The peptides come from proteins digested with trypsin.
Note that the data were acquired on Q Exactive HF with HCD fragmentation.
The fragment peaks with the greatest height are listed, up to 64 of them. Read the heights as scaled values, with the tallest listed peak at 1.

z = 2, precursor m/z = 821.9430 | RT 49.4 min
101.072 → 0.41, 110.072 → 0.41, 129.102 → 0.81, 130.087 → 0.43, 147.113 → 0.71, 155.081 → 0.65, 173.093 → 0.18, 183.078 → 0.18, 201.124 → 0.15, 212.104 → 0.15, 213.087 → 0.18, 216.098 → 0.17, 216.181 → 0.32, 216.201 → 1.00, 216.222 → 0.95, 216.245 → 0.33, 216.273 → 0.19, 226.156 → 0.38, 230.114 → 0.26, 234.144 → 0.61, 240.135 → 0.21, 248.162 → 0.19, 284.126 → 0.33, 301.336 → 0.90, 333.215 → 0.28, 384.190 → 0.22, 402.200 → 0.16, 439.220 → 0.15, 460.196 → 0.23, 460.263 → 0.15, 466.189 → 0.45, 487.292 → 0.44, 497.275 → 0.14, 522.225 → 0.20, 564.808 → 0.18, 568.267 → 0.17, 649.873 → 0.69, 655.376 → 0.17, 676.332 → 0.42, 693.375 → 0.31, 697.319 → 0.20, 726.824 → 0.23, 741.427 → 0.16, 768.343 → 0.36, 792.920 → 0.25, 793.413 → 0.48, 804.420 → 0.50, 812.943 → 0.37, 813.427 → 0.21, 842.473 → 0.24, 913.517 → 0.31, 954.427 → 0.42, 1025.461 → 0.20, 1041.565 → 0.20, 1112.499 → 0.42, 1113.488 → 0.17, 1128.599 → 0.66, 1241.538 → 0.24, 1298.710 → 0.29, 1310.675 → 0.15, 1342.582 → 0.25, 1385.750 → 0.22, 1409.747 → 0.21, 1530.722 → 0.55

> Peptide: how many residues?
17 residues long.

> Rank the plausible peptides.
{"GSLSGLSQATHTAVVSK": 0.99}

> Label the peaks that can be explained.
101.072: immonium Q
110.072: immonium H
129.102: y1-18
130.087: y1-17
147.113: y1
234.144: y2
240.135: b3-18
333.215: y3
384.190: b5-18
402.200: b5
497.275: b6-18
564.808: y11^2
693.375: y14^2
741.427: y7
812.943: precursor-18^2
813.427: precursor-17^2
842.473: y8
913.517: y9
1041.565: y10
1128.599: y11
1298.710: y13
1310.675: b14
1385.750: y14
1409.747: b15

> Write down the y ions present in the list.
y1, y2, y3, y7, y8, y9, y10, y11, y13 and y14.